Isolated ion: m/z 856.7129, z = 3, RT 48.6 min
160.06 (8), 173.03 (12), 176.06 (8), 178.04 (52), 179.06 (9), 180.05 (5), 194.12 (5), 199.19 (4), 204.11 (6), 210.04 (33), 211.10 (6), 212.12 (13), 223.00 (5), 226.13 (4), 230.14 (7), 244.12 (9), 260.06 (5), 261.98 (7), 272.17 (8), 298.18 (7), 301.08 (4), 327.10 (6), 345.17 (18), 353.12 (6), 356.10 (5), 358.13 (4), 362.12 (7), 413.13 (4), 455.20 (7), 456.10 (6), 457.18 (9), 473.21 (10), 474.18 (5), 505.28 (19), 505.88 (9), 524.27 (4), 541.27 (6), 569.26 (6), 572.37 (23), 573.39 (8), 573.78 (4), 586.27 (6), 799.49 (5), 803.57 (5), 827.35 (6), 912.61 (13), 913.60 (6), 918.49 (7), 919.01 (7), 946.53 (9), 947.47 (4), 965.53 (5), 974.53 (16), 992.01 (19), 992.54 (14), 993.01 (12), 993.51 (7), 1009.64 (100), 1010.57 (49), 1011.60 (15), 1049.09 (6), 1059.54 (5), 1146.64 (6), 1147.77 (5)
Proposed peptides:
- DGGDQIFTEEDSGAHPPQDAQTPR (prob. 0.99)
Modified residues: none; Molecular formula: C106H158N32O43; Calculated mass: 2567.1161 Da; Explained intensity: 49%; Bond coverage: 12 of 23; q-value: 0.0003; Neutral mass: 2567.117 Da
Fragment matches:
- 272.17: y2+
- 572.37: y5+
- 912.61: y8+
- 1009.64: y9+
- 505.28: y9++
- 1146.64: y10+
- 803.57: y15++
- 918.49: y17++
- 992.01: y18++
- 173.03: b2+
- 230.14: b3+
- 345.17: b4+
- 473.21: b5+
- 586.27: b6+
- 212.12: b3-H2O+
- 327.10: b4-H2O+
- 455.20: b5-H2O+
- 569.26: b6-NH3+
- 573.39: y5+ iso1
- 913.60: y8+ iso1
- 1010.57: y9+ iso1
- 1147.77: y10+ iso1

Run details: Peptides were produced with trypsin as the protease. Frag. method: HCD. MS2 resolution: low (0.5 m/z tolerance).